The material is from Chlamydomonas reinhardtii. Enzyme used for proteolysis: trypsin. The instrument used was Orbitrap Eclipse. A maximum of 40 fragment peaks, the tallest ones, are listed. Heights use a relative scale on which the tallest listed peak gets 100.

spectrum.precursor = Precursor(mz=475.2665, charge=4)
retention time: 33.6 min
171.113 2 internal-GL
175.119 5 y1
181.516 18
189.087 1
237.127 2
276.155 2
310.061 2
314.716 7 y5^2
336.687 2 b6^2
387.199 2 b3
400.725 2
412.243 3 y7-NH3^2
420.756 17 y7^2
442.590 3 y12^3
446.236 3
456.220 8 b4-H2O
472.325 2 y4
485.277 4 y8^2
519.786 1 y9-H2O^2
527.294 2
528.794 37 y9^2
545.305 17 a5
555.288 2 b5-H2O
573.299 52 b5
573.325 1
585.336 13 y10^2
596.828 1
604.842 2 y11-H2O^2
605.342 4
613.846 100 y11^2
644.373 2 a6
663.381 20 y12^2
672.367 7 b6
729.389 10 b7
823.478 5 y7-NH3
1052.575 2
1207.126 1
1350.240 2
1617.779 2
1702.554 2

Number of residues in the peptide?
The peptide is 17 residues long.

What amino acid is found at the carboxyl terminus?
R, that is, arginine.

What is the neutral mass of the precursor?
The calculation (m/z − 1.00728) × 4 returns 1897.037 Da.

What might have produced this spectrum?
RTESVVGLSEPDRALLR [confident]

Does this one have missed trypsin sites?
The missed-cleavage count is 2, with no cut after R1 and R13.